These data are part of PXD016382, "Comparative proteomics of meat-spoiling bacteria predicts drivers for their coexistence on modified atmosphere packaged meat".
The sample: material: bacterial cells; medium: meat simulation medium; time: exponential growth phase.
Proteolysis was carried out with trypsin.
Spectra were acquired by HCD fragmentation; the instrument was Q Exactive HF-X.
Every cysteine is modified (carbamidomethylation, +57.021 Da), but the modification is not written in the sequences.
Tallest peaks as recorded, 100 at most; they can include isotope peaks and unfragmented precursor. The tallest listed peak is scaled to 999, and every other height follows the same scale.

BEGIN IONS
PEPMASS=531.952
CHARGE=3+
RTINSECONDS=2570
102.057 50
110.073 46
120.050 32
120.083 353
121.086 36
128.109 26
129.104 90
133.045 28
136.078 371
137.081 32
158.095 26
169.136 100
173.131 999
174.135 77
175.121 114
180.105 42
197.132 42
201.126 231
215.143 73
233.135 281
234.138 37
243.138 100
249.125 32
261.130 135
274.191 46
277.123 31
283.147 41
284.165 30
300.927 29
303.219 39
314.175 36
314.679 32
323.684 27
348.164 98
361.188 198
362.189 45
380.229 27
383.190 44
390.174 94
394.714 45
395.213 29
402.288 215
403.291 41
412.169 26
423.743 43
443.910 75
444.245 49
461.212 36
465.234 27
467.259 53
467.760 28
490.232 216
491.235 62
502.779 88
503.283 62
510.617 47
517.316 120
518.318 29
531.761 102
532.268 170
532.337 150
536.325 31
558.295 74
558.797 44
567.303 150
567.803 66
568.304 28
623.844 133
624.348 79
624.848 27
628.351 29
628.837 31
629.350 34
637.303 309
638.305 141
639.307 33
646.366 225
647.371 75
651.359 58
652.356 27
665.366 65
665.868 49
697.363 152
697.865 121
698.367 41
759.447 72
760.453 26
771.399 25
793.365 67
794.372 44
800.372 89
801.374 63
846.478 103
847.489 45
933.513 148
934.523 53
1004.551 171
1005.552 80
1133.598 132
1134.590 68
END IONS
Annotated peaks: 303.219 y2, 402.288 y3, 517.316 y4, 646.366 y5, 323.684 y5²⁺, 759.447 y6, 380.229 y6²⁺, 846.478 y7, 423.743 y7²⁺, 933.513 y8, 467.259 y8²⁺, 1004.551 y9, 502.779 y9²⁺, 1133.598 y10, 567.303 y10²⁺, 623.844 y11²⁺, 697.363 y12²⁺, 201.126 b2, 348.164 b3, 129.104 y1-H2O, 628.351 y5-H2O, 558.295 y10-H2O²⁺, 665.366 y12-CH4SO²⁺, 284.165 b3-CH4SO, 771.399 b8-CH4SO, 173.131 a2, 510.617 p-CH4SO³⁺, 215.143 int IE-CO, 233.135 int LM(ox)-CO, 243.138 int IE, 261.130 int LM(ox), 314.175 int IEA, 390.174 int M(ox)IE, 461.212 int M(ox)IEA, 102.057 E immonium, 174.135 a2 M+1, 234.138 int LM(ox)-CO M+1, 403.291 y3 M+1, 467.760 y8²⁺ M+1, 503.283 y9²⁺ M+1, 518.318 y4 M+1, 558.797 y10-H2O²⁺ M+1, 567.803 y10²⁺ M+1, 568.304 y10²⁺ M+2, 624.348 y11²⁺ M+1, 624.848 y11²⁺ M+2, 647.371 y5 M+1, 665.868 y12-CH4SO²⁺ M+1, 697.865 y12²⁺ M+1, 698.367 y12²⁺ M+2, 760.453 y6 M+1, 847.489 y7 M+1, 934.523 y8 M+1, 1005.552 y9 M+1
Suggested sequence: SLM(ox)IEASSIEDVRK
Match confidence: 99%
PTMs: oxidation on M3
Chemical formula: C66H116N18O25S
Bond coverage: 11 of 13
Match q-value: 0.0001
From protein: DNA-directed RNA polymerase subunit epsilon (rnpZA, A0A1D2KQ32)
Organism: Brochothrix thermosphacta
Probable second peptide in the scan: LKEDCFYFEGER (3+, m/z 531.58): 175.121 y1, 361.188 y3, 490.232 y4, 637.303 y5, 793.365 b6, 800.372 y6